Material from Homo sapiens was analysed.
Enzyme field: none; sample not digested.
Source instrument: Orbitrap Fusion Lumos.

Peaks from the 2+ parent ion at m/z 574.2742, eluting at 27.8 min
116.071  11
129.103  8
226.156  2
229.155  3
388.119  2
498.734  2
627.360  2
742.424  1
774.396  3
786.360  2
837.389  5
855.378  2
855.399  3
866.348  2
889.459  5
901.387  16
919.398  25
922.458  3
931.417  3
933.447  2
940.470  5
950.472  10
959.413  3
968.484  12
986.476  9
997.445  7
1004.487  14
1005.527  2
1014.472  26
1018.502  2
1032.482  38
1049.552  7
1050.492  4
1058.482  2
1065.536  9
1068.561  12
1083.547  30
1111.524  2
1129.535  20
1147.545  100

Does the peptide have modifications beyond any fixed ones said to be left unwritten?
Yes, it is modified: oxidation on M3.

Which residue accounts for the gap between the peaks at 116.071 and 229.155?
Peak-to-peak difference 113.084; matches leucine or isoleucine (L/I), residue mass 113.084.

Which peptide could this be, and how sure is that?
EEM[+15.9949]KRNDLP
Posterior probability: 99%
Other candidates: none close

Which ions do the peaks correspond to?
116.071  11 [y1]
129.103  8 [unknown]
226.156  2 [unknown]
229.155  3 [y2]
388.119  2 [b3-H2O]
498.734  2 [unknown]
627.360  2 [unknown]
742.424  1 [y6]
774.396  3 [unknown]
786.360  2 [b6-H2O]
837.389  5 [unknown]
855.378  2 [unknown]
855.399  3 [b7-CH4SO]
866.348  2 [unknown]
889.459  5 [y7]
901.387  16 [b7-H2O]
919.398  25 [b7]
922.458  3 [unknown]
931.417  3 [unknown]
933.447  2 [unknown]
940.470  5 [unknown]
950.472  10 [unknown]
959.413  3 [unknown]
968.484  12 [b8-CH4SO]
986.476  9 [unknown]
997.445  7 [unknown]
1004.487  14 [a8]
1005.527  2 [unknown]
1014.472  26 [b8-H2O]
1018.502  2 [y8]
1032.482  38 [b8]
1049.552  7 [unknown]
1050.492  4 [unknown]
1058.482  2 [unknown]
1065.536  9 [unknown]
1068.561  12 [unknown]
1083.547  30 [unknown]
1111.524  2 [unknown]
1129.535  20 [unknown]
1147.545  100 [precursor]

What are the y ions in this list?
y1, y2, y6, y7 and y8.

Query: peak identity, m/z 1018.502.
What appears at m/z 1018.502 is y8, namely the last 8 residues (EMKRNDLP), charge 1+.

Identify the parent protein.
eIF5-mimic protein 1 (BZW2, Q9Y6E2), residues 281 to 289.

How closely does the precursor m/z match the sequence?
The theoretical value, m/z 574.2742, yields a relative error of -0.1 ppm.